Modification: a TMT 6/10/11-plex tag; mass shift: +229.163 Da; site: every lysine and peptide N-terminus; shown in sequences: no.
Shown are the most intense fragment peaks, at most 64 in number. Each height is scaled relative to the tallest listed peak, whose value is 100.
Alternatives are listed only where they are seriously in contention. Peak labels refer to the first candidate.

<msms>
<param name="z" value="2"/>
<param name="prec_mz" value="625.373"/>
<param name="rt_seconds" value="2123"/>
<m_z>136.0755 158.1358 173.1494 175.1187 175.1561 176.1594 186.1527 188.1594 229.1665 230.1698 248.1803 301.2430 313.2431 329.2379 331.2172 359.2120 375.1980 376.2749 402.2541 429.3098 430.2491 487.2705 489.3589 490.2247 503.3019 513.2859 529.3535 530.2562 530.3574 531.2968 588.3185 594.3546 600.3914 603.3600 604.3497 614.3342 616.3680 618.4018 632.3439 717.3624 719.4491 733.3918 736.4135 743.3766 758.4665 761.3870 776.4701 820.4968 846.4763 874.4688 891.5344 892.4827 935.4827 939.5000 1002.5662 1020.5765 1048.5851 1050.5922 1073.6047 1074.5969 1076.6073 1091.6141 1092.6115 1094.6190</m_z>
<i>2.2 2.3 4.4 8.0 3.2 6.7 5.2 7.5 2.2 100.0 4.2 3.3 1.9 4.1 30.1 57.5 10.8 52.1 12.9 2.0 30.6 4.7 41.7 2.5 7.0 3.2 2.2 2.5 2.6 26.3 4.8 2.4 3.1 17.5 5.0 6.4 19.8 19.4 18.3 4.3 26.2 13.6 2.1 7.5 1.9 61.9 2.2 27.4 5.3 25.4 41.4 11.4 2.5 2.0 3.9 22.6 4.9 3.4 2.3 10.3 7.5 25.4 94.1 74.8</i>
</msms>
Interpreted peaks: 376.2749 y1 +K | 489.3589 y2 +L | 618.4018 y3 +E | 719.4491 y4 +T | 820.4968 y5 +T | 891.5344 y6 +A | 359.2120 b1 +E | 430.2491 b2 +A | 531.2968 b3 +T | 632.3439 b4 +T | 761.3870 b5 +E | 874.4688 b6 +L | 600.3914 y3-H2O | 513.2859 b3-H2O | 614.3342 b4-H2O | 743.3766 b5-H2O | 331.2172 a1 | 402.2541 a2 | 503.3019 a3 | 604.3497 a4 | 733.3918 a5 | 846.4763 a6 | 616.3680 prec-H2O++ | 230.1698 tag ion
Call: EATTELK (confidence 99%)
Molecular formula: C49[13C]8H98N10[15N]2O18
Share of listed intensity explained: 63%
Measured neutral mass: 1248.731 Da
Stretches of unproven order: none

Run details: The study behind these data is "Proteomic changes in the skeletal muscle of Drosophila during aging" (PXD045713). Sample species: Drosophila melanogaster. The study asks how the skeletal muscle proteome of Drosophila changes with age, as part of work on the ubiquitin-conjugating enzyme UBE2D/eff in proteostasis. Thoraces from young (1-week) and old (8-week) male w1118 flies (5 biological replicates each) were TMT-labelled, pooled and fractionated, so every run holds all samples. Thoraces (50 per sample) homogenised in 8 M urea, LysC/trypsin digestion, TMT 10-plex labelling, pooled, basic pH reverse-phase fractionation, acidic pH C18 nanoLC-MS/MS on Orbitrap Fusion, data-dependent HCD. Sample details: run type: fraction series; strain: w1118; material: thorax (skeletal muscle), male; mixed conditions: age 1 week and 8 weeks; fraction: 5. Proteins were proteolysed with trypsin. Fragmentation by HCD; spectra measured on Orbitrap Fusion.